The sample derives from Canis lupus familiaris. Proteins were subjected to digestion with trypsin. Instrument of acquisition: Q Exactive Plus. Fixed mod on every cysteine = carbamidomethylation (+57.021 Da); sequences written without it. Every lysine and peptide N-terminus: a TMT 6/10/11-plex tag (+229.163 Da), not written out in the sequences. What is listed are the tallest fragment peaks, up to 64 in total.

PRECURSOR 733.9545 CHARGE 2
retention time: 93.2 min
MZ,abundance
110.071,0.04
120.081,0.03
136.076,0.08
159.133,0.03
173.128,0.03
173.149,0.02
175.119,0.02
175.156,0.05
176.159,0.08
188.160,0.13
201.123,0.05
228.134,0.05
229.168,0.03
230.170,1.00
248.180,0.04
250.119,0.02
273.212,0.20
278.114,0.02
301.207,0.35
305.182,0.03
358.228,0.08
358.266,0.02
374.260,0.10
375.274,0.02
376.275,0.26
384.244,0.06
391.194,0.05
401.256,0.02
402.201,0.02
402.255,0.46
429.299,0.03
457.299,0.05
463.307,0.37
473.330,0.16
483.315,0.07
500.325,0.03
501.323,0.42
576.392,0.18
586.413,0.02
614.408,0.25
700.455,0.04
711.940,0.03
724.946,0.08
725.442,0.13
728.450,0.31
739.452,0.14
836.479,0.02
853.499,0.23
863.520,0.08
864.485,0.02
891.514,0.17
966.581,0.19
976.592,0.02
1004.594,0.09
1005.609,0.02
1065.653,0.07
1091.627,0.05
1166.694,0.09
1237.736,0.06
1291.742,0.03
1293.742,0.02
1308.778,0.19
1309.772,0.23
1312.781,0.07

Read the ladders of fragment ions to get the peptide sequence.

From precursor m/z 733.9545 and charge 2+, the neutral mass comes to 1465.894 Da.

Take water plus a proton (19.018) as the start and read the y series from the C-terminus:
y1 376.275: +357.257 = K(+229.16)
y2 463.307: +87.032 = S
y3 576.392: +113.085 = L/I
y4 739.452: +163.060 = Y
y5 853.499: +114.047 = N
y6 966.581: +113.082 = L/I
y7 1065.653: +99.072 = V
y8 1166.694: +101.041 = T
Beyond the last y ion, up to the whole peptide (MH+): 300.21 = A with the terminal +229.16

b ladder (N-terminus first), start = proton (1.007):
b1 301.207: +300.200 = A with the terminal +229.16
b2 402.255: +101.048 = T
b3 501.323: +99.068 = V
b4 614.408: +113.085 = L/I
b5 728.450: +114.042 = N
b6 891.514: +163.064 = Y
b7 1004.594: +113.080 = L/I
b8 1091.627: +87.033 = S
From the last b ion up to MH+ less water: 357.26 = K(+229.16)

ATVLNYLSK is the matched peptide, and its calculated mass is 1465.891 Da. The steps do not tell L from I, so the letters chosen there are not shown by the ladders.

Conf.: 99%
Peaks accounted for: 376.275 y1, 463.307 y2, 576.392 y3, 739.452 y4, 853.499 y5, 966.581 y6, 1065.653 y7, 1166.694 y8, 301.207 b1, 402.255 b2, 501.323 b3, 614.408 b4, 728.450 b5, 891.514 b6, 1004.594 b7, 1091.627 b8, 358.266 y1-H2O, 384.244 b2-H2O, 483.315 b3-H2O, 273.212 a1, 374.260 a2, 473.330 a3, 586.413 a4, 700.455 a5, 863.520 a6, 724.946 parent-H2O++, 725.442 parent-NH3++, 173.128 int TV-CO, 201.123 int TV, 228.134 int LN, 250.119 int NY-CO, 278.114 int NY, 391.194 int LNY, 136.076 imm. Y, 230.170 tag ion